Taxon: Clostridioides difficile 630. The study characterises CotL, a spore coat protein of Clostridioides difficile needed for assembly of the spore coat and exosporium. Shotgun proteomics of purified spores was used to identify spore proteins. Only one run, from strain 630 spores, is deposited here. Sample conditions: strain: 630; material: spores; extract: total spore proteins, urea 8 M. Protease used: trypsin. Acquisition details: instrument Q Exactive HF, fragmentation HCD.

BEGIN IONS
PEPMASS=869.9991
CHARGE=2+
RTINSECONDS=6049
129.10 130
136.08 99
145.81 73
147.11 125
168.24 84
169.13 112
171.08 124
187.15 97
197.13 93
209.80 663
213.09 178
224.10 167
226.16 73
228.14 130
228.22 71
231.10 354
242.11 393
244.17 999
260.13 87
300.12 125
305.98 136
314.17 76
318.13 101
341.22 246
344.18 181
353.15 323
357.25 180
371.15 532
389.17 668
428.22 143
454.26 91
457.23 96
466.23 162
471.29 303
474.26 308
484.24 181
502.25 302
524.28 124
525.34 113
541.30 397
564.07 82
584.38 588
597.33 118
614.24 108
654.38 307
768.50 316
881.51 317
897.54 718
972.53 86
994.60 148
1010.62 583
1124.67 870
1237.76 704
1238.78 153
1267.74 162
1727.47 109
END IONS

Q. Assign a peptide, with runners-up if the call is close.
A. ASTEIINLEAILNLPK
Confidence in the match: 99%

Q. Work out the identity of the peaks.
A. 147.11: y1, 244.17: y2, 357.25: y3, 471.29: y4, 584.38: y5, 768.50: y7, 897.54: y8, 1010.62: y9, 1124.67: y10, 1237.76: y11, 260.13: b3, 389.17: b4, 502.25: b5, 129.10: y1-H2O, 242.11: b3-H2O, 371.15: b4-H2O, 484.24: b5-H2O, 597.33: b6-H2O, 474.26: a5, 213.09: internal TE-H2O, 228.14: internal IN, 231.10: internal TE, 300.12: internal STE-H2O, 314.17: internal LEA, 318.13: internal STE, 344.18: internal TEI, 428.22: internal NLEA

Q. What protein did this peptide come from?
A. Fructose-1,6-bisphosphatase class 3 (fbp, Q18B55), residues 32 to 47.